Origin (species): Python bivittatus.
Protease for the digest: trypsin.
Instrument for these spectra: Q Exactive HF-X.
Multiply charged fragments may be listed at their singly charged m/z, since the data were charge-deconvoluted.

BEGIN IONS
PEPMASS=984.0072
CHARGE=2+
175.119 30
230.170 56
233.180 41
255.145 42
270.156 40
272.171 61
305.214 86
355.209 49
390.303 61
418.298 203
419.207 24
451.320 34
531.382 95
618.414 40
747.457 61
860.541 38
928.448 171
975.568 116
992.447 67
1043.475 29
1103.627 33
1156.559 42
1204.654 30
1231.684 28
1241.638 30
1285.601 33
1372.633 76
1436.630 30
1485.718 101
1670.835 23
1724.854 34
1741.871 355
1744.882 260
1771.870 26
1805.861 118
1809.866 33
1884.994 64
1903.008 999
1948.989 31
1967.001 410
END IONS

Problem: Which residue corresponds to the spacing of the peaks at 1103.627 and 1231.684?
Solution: A residue mass of 128.059, that of glutamine (Q), matches the observed gap of 128.057.

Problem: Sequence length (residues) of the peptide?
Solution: Its length is 14 residues.

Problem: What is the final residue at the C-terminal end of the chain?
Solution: Arginine, R.

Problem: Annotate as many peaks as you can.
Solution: 175.119 is y1 | 272.171 is y2 | 419.207 is y3 | 992.447 is y8 | 1436.630 is y12 | 418.298 is b1 | 531.382 is b2 | 618.414 is b3 | 747.457 is b4 | 860.541 is b5 | 975.568 is b6 | 1103.627 is b7 | 1231.684 is b8 | 255.145 is y2-17 | 355.209 is y3-64 | 928.448 is y8-64 | 1043.475 is y9-64 | 1156.559 is y10-64 | 1285.601 is y11-64 | 1372.633 is y12-64 | 1485.718 is y13-64 | 390.303 is a1 | 1967.001 is parent | 305.214 is tag ion

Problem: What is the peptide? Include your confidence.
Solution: [+304.2071]-LLSELDQQSTEM[+15.9949]PR
Posterior probability: 99%
Other possibilities: none

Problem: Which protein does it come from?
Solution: Double-stranded RNA-binding protein Staufen homolog 1 (STAU1, A0A9F3QTH4), residues 650 to 663.

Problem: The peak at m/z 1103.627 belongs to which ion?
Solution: m/z 1103.627 is labelled b7, which refers to the first 7 residues (LLSELDQ), charge 1+.

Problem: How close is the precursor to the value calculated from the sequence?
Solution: Expected m/z 984.0074; deviation -0.2 ppm.

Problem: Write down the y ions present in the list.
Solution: y1, y2, y3, y8 and y12.